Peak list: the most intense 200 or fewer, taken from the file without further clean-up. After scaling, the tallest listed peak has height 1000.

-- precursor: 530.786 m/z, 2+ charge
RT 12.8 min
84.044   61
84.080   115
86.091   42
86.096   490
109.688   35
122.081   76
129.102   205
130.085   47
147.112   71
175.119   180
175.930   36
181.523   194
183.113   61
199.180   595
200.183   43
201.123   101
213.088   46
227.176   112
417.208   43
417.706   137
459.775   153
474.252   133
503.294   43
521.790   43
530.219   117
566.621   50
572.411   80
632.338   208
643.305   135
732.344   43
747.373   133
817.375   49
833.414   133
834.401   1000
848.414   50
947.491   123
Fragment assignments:
175.119	y1+
503.294	y4+
632.338	y5+
747.373	y6+
834.401	y7+
417.706	y7++
947.491	y8+
474.252	y8++
227.176	b2+
817.375	y7-NH3+
199.180	a2+
521.790	precursor-H2O++
183.113	internal IS-H2O
201.123	internal IS
84.044	imm(E-H2O)
84.080	imm(K-NH3)
86.096	imm(L/I)
200.183	a2+ 13C
Hits:
  IISN[Deamidated]EEAKR: 99%
Modifications: deamidation on N4; Formula: C44H77N13O17; Calculated mass: 1059.5560 Da; Intensity explained: 70%; Cleavages seen: 6 of 8

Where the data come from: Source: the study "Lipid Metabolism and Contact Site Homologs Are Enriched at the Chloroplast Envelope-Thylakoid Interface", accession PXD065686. Source species: Lathyrus oleraceus. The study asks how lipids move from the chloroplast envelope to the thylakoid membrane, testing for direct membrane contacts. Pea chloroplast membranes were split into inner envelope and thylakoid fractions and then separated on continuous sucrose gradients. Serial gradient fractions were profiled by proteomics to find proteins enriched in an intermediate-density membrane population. Experimental condition: material: chloroplast membrane fraction; extract: sucrose gradient membrane fraction, in-gel tryptic digest. Digestion of the proteins employed trypsin. The experiment used Orbitrap Eclipse as its mass spectrometer.